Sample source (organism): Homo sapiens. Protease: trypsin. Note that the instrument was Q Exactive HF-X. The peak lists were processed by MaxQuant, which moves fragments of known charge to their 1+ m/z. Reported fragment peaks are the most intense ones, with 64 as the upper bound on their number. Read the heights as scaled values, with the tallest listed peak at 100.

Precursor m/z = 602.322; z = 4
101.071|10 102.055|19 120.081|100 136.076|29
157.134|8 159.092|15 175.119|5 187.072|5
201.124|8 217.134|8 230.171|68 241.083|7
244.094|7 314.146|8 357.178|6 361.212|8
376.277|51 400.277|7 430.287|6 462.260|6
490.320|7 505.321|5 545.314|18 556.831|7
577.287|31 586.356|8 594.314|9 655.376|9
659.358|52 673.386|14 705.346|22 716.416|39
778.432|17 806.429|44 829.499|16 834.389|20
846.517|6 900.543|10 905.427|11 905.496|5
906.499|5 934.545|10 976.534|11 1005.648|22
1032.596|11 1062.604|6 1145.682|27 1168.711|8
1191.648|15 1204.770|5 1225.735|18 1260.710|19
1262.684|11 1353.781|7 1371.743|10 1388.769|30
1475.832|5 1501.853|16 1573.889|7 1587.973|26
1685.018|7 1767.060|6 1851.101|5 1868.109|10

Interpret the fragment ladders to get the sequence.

Precursor (4+) at m/z 602.322: neutral mass 2405.259 Da.

Stepping through the y ions from the C-terminus, beginning from water plus a proton (19.018):
y1 376.277: +357.259 = K(+229.16)
y? 846.517: +470.240 = a gap that this step does not resolve
y? 1032.596: +186.079 = W
y? 1145.682: +113.086 = L/I
y? 1260.710: +115.028 = D
y? 1388.769: +128.059 = Q
y? 1501.853: +113.084 = L/I
Last y ion to MH+: 904.41 = a gap that this step does not resolve

The b ions, taken from the N-terminus, build up from a proton (1.007):
b1 361.212: +360.205 = M with the terminal +229.16
b2 462.260: +101.048 = T
b3 577.287: +115.027 = D
b4 705.346: +128.059 = Q
b5 834.389: +129.043 = E
b6 905.427: +71.038 = A

The steps fix [+229.1629]-MTDQEALQDLW[gap 470.240]K[+229.1629], where a mass stands for residues that they leave open. Read L as L or I.

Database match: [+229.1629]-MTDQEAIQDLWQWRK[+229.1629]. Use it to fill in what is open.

QWR accounts for the 470.240 gap (calc. 470.239).
The peptide's calculated mass is 2405.257 Da.

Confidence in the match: confident, 99%
Fragment assignments:
376.28,y1
846.52,y4
1032.60,y5
1145.68,y6
1260.71,y7
1388.77,y8
1501.85,y9
361.21,b1
462.26,b2
577.29,b3
705.35,b4
834.39,b5
905.43,b6
829.50,y4-NH3
1371.74,y8-NH3
778.43,y10-NH3 2+
906.50,y12-H2O 2+
357.18,IQD internal
101.07,Q immonium
102.06,E immonium
159.09,W immonium
230.17,tag ion